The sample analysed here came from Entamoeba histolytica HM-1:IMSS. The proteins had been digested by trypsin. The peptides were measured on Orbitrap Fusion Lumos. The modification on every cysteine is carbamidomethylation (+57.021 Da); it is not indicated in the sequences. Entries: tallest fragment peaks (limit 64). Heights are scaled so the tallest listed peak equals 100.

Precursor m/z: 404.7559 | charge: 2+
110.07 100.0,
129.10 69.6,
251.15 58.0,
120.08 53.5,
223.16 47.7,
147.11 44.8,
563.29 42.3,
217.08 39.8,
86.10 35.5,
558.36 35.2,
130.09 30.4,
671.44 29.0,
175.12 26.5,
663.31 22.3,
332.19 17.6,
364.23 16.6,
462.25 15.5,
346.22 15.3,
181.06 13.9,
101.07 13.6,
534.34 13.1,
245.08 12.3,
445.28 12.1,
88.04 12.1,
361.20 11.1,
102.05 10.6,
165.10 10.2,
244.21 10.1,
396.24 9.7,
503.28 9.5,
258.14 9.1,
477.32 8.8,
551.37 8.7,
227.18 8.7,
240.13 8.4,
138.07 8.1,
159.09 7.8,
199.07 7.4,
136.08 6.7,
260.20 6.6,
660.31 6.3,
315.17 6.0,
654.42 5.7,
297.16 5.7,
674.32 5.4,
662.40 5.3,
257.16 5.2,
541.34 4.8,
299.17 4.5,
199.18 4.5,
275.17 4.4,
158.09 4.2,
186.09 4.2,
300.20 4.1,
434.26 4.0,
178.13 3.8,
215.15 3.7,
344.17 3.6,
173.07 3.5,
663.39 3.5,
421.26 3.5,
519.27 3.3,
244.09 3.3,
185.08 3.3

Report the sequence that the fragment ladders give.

The neutral mass is 807.497 Da for the 2+ precursor at m/z 404.7559.

y series, read from the C-terminus, starting from water plus a proton (19.018):
y1 147.11: +128.09 = K
y2 275.17: +128.06 = Q
y3 332.19: +57.02 = G
y4 445.28: +113.09 = L/I
y5 558.36: +113.08 = L/I
y6 671.44: +113.08 = L/I
Interval from the last y ion to the full peptide (MH+): 137.06 = H

The b series goes from the N-terminus, and its starting value is a proton (1.007):
b2 251.15: +250.14 = a gap, perhaps H + L/I
b3 364.23: +113.08 = L/I
b4 477.32: +113.09 = L/I
b5 534.34: +57.02 = G
b6 662.40: +128.06 = Q
Last b -> MH+ - H2O (whole peptide): 128.09 = K

So the match is HLLLGQK, and its mass works out to 807.497 Da. Caveat: nothing in these steps tells L from I.

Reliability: 99%
Identified fragments: 86.10 immonium L/I, 101.07 immonium Q, 110.07 immonium H, 129.10 y1-H2O, 130.09 y1-NH3, 147.11 y1, 158.09 internal-GQ-CO, 186.09 internal-GQ, 199.18 internal-LL-CO, 223.16 a2, 227.18 internal-LL, 251.15 b2, 257.16 y2-H2O, 258.14 y2-NH3, 275.17 y2, 299.17 internal-LGQ, 315.17 y3-NH3, 332.19 y3, 346.22 b3-H2O, 364.23 b3, 396.24 parent-NH3(2+), 445.28 y4, 477.32 b4, 534.34 b5, 541.34 y5-NH3, 558.36 y5, 654.42 y6-NH3, 662.40 b6, 671.44 y6